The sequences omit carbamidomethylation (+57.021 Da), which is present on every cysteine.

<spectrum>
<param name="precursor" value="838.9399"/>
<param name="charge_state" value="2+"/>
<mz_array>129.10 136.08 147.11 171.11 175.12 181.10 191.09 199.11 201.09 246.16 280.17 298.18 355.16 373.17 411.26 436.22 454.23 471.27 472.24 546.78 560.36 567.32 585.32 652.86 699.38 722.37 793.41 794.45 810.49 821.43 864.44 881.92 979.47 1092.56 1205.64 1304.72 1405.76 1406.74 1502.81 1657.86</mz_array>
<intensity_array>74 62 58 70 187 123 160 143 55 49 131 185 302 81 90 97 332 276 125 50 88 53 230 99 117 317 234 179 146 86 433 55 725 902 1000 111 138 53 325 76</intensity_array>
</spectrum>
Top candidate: SSPTVILDAAHNPAGAR 99%
Elemental formula: C71H117N23O24
Precursor mass error: +0.6 ppm
Explained intensity: 70%
Organism: Streptomyces rimosus
Marked peaks: 1205.64 y12, 979.47 y10, 864.44 y9, 454.23 b5-H2O, 1502.81 y15, 722.37 y7, 355.16 b4-H2O, 471.27 y5, 793.41 y8, 175.12 y1, 298.18 int. PTV, 199.11 int. PT, 1405.76 y14, 280.17 int. PTV-H2O, 472.24 b5, 181.10 int. PT-H2O, 1304.72 y13, 652.86 y13++, 411.26 int. PTVI, 373.17 b4, 171.11 int. PT-CO, 567.32 b6-H2O, 546.78 b11++, 246.16 y2

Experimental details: The sample analysed here came from Streptomyces rimosus subsp. rimosus. The sample: material: cells. The digesting enzyme was trypsin. For these measurements the instrument was Q Exactive HF. The software merged each recognised isotope cluster into one peak at charge 1.